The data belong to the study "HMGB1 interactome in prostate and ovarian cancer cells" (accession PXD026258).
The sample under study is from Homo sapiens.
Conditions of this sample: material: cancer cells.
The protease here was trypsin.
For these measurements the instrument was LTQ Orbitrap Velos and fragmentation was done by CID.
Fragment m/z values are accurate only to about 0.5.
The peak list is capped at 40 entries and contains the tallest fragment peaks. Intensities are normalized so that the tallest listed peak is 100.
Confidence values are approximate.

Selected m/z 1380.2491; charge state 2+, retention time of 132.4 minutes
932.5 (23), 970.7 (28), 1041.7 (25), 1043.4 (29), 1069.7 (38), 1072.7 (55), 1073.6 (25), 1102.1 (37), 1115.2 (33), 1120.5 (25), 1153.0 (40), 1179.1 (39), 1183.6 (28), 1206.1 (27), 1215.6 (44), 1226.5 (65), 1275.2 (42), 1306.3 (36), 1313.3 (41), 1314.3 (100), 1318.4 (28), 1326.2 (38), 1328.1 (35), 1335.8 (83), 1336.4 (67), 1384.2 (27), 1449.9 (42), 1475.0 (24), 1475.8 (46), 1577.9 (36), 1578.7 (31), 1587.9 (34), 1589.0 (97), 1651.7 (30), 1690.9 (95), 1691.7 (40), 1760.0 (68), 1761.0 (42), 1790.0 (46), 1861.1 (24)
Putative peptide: VGAGAPVYLAAVLEYLTAEILELAGNAA, 90%
Modifications: none; Elemental formula: C127H203N29O39; Monoisotopic mass: 2758.4793 Da; Precursor error: +1.6 ppm; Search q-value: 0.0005; Peptide ends: one end was not made by the enzyme; Order taken from the database: V1-A10, E14-Y15, T17-A18, E19-A28
Assignments: y15 at 1577.9, y16 at 1690.9, y17 at 1790.0, y18 at 1861.1, b11 at 970.7, b12 at 1069.7, b15 at 1475.0, b16 at 1587.9, b18 at 1760.0, a12 at 1041.7, y15 M+1 at 1578.7, y16 M+1 at 1691.7, b18 M+1 at 1761.0